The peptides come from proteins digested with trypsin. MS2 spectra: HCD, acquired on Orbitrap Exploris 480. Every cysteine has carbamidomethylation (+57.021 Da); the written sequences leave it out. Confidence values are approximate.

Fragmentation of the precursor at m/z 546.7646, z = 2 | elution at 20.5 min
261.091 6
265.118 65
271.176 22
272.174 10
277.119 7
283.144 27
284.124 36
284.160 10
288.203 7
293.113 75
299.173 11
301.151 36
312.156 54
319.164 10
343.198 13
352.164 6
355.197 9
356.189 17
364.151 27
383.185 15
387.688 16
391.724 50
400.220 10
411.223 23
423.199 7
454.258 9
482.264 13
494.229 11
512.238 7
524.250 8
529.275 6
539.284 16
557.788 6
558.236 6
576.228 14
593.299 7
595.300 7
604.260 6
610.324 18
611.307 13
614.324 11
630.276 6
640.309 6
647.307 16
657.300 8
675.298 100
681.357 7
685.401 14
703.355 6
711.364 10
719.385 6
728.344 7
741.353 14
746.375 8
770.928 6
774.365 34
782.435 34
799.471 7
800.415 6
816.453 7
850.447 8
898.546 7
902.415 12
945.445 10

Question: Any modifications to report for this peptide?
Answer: The answer is no.

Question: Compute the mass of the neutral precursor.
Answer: 1091.515 Da, obtained as 2 × (m/z − 1.00728).

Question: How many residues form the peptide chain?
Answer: Number of residues: 10.

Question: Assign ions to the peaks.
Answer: 675.298 is b6+, 293.113 is b2+, 265.118 is a2+, 312.156 is int PDV, 284.124 is int APD, 301.151 is y3-H2O+, 774.365 is b7+, 364.151 is b3+, 411.223 is int PDVV, 610.324 is int PDVVQA, 647.307 is a6+, 539.284 is int PDVVQ, 576.228 is b5+, 299.173 is int VQA, 319.164 is y3+, 711.364 is y7-H2O+, 400.220 is y4-H2O+, 746.375 is a7+, 800.415 is y8+

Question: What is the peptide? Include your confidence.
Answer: YEAPDVVQAT
Confidence in the match: 99%

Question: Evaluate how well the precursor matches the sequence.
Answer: Theoretical m/z 546.7640; mass error +1.0 ppm.

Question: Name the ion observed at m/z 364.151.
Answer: Ion: b3+. m/z: 364.151. Corresponds to the first 3 residues (YEA), charge 1+.

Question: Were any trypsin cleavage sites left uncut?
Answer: Zero missed sites.